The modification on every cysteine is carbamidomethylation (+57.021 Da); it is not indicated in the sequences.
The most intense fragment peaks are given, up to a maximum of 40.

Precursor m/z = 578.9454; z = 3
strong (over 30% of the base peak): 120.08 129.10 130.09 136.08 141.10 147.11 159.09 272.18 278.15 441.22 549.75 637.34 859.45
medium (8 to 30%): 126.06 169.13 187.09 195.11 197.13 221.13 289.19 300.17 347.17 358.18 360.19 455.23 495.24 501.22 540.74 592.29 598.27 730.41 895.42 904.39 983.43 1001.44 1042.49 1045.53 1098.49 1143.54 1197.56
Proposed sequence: PPPYHTFEEPVYMK 99%
PTMs: none | Molecular formula: C83H115N17O22S | Calculated monoisotopic mass: 1733.8123 Da | Share of listed intensity explained: 65% | Backbone bonds with an ion: 10 of 13 | Source protein: Cytochrome c oxidase subunit 1 (MT-CO1, P00395) | Location: 499-512 | Organism: Homo sapiens | Measured neutral mass: 1733.814 Da | Order taken from the database: P3-Y4
Assigned peaks: [(147.11, "y1"), (278.15, "y2"), (441.22, "y3"), (637.34, "y5"), (895.42, "y7"), (1042.49, "y8"), (1143.54, "y9"), (195.11, "b2"), (455.23, "b4"), (592.29, "b5"), (347.17, "b6++"), (1098.49, "b9"), (549.75, "b9++"), (598.27, "b10++"), (129.10, "y1-H2O"), (130.09, "y1-NH3"), (540.74, "b9-H2O++"), (169.13, "internal PV-CO"), (197.13, "internal PV"), (358.18, "internal PPY"), (495.24, "internal PPYH"), (120.08, "immonium F"), (136.08, "immonium Y")]

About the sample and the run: Derived from Homo sapiens. Experimental condition: material: colon mucosa biopsy (sigmoid); clinical group: ulcerative colitis (non-inflamed tissue); method: nanoLC C18, Q Exactive Plus, positive DDA, label-free. Method used for fragmentation: HCD.